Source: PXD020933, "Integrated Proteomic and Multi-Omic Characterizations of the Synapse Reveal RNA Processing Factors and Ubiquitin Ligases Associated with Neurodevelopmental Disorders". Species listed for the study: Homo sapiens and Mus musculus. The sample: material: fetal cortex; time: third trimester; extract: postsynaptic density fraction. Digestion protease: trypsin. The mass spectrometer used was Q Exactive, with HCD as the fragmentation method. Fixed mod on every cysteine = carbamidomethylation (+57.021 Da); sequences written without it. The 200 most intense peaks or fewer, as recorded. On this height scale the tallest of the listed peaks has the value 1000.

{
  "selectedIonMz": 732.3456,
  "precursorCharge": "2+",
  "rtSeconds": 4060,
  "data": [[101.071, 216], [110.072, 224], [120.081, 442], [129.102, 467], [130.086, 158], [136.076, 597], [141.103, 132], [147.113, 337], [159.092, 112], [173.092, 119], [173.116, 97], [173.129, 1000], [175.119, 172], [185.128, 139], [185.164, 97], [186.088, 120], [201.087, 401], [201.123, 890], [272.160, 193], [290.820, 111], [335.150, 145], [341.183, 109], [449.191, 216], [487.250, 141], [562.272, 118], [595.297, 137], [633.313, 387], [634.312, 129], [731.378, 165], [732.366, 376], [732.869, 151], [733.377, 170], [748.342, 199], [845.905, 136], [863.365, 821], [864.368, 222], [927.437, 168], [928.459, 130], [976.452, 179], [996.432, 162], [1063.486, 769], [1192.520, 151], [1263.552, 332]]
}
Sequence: SLAESIDDALNCR
Conf.: 0.99
Calculated mass: 1462.6722 Da
Mass error: +3.0 ppm
Matched intensity: 57%
Backbone bonds with an ion: 11 of 12
Annotation:
* 173.129 = a2
* 201.123 = b2
* 863.365 = y7
* 1063.486 = y9
* 201.087 = int AE
* 633.313 = y5
* 1263.552 = y11
* 864.368 = y7 isotope
* 449.191 = y3
* 748.342 = y6
* 272.160 = b3
* 976.452 = y8
* 175.119 = y1
* 1192.520 = y10
* 335.150 = y2
* 185.128 = int LA
* 634.312 = y5 isotope
* 173.092 = int AE-CO
* 562.272 = y4